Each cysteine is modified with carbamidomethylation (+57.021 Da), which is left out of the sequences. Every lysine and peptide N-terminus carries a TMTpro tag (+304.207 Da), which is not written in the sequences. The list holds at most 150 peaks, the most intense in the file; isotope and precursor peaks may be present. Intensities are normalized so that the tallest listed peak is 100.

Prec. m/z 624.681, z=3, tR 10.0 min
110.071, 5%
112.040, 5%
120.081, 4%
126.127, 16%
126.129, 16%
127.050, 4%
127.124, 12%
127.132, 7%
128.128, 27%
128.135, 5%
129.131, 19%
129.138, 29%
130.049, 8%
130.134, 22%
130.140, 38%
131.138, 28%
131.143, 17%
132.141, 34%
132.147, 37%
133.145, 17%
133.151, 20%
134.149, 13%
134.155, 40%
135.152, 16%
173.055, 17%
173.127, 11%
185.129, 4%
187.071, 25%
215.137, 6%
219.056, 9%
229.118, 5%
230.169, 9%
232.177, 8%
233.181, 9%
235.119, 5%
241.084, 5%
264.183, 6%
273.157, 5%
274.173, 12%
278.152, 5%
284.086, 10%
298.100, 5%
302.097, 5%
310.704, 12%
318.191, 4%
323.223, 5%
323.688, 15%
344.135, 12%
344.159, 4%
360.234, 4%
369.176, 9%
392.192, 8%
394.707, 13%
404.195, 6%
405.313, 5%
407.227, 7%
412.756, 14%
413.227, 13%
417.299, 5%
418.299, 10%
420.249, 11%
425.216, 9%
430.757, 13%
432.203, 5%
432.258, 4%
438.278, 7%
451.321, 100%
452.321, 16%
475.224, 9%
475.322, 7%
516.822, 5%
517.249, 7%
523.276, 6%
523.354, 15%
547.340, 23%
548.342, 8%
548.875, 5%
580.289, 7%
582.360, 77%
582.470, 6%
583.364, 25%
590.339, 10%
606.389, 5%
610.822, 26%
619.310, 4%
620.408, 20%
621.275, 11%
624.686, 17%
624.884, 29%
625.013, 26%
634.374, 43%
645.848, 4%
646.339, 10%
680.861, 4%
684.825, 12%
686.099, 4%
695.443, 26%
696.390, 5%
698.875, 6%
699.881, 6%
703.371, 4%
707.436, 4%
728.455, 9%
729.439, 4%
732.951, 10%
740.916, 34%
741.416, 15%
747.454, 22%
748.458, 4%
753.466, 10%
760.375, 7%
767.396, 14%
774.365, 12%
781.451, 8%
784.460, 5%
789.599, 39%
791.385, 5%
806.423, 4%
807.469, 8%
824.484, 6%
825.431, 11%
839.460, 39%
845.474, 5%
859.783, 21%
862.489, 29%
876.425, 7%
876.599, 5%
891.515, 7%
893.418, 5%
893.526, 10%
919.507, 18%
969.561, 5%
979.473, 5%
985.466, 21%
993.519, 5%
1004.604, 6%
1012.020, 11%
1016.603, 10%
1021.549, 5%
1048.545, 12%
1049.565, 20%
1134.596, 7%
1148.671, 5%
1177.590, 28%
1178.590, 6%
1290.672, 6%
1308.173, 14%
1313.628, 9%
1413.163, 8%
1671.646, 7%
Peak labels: tag reporter (126.127); tag reporter (126.129); tag reporter (127.124); tag reporter (127.132); tag reporter (128.128); tag reporter (128.135); tag reporter (129.131); tag reporter (129.138); tag reporter (130.134); tag reporter (130.140); tag reporter (131.138); tag reporter (131.143); tag reporter (132.141); tag reporter (132.147); tag reporter (133.145); tag reporter (133.151); tag reporter (134.149); tag reporter (134.155); tag reporter (135.152); internal DGE-H2O (284.086); internal DGE (302.097); b1 (418.299); y1 (451.321); y1 M+1 (452.321); b2 (547.340); b2 M+1 (548.342); y2 (582.360); y2 M+1 (583.364); y8-H2O 2+ (610.822); b3 (634.374); y3 (695.443); b4-H2O (729.439); b4 (747.454); b4 M+1 (748.458); y4-NH3 (807.469); y4 (824.484); b5 (862.489); a6 (891.515); b6 (919.507); y6-NH3 (993.519); b7 (1048.545); b8 (1177.590); b8 M+1 (1178.590); b9 (1290.672)
Assignment: LESLDGEELMK
Assignment confidence: 99%
Runners-up: none in contention
PTMs: only the fixed ones | Matched intensity: 48% | Cleavages seen: 10 of 10 | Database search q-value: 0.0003 | Source protein: Armadillo-like helical domain-containing protein 3 (ARMH3, Q5T2E6) | Location: 63-73 | Taxon: Homo sapiens | Observed mass: 1871.021 Da | Residues the ladder does not order: none

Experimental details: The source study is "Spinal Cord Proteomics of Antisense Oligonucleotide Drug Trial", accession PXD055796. This sample is of Homo sapiens origin. Experimental condition: run type: fraction series; material: spinal cord tissue; extract: high-pH reversed-phase peptide fraction; fraction: 62. The protease used was trypsin. Spectra were recorded on Orbitrap Astral using HCD fragmentation.